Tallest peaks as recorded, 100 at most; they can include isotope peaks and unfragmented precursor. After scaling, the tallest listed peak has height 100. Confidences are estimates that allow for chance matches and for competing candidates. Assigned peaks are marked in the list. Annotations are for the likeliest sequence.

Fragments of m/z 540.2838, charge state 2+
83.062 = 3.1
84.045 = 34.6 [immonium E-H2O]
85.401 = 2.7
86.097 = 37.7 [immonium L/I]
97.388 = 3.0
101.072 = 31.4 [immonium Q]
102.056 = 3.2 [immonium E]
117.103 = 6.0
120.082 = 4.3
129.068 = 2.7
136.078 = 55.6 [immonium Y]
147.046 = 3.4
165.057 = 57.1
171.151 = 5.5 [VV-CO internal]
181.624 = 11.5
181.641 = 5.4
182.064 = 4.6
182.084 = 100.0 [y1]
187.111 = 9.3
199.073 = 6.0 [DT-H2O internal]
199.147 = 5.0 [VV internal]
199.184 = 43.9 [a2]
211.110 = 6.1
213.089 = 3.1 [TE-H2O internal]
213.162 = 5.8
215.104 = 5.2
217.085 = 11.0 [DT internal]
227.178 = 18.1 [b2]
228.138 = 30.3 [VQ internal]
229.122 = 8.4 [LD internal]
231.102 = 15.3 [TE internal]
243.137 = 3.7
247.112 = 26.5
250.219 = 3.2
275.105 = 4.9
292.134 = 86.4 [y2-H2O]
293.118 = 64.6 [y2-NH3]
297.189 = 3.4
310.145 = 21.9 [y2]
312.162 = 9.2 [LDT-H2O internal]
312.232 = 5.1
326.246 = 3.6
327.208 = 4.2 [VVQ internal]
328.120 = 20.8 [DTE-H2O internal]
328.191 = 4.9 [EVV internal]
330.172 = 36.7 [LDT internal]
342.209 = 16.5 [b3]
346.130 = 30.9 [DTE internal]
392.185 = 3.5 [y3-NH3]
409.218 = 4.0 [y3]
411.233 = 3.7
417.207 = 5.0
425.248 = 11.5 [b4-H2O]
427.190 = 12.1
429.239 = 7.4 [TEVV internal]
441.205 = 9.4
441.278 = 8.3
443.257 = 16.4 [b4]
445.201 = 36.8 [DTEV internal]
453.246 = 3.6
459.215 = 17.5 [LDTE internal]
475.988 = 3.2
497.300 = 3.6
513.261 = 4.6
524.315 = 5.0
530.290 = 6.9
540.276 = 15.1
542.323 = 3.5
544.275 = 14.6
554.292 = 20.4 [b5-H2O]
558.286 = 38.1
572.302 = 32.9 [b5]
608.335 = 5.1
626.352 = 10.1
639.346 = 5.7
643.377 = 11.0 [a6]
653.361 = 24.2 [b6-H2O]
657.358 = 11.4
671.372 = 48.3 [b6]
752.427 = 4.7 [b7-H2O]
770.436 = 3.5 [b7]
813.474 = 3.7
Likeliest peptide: LLDTEVVQY [99%]
Mods: none | Chemical formula: C49H78N10O17 | Mass error: -1.5 ppm | Share of listed intensity explained: 73% | Bonds covered: 7 of 8 | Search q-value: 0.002 | Protein match: Tetrapyrrole-binding protein, chloroplastic (GUN4, Q9LX31) | Species: Arabidopsis thaliana | Measured neutral mass: 1078.553 Da | Peptide ends: one end was not made by the enzyme | Residues the ladder does not order: none

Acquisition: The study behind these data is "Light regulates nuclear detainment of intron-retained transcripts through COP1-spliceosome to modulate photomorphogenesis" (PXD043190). Organism(s): Arabidopsis thaliana. Experimental condition: genotype: DCS1 overexpression (YFP tag); treatment: immunoprecipitation bait DCS1 (YFP tag). The peptides come from proteins digested with trypsin. Tandem mass spectra were obtained on Orbitrap Fusion by means of HCD fragmentation.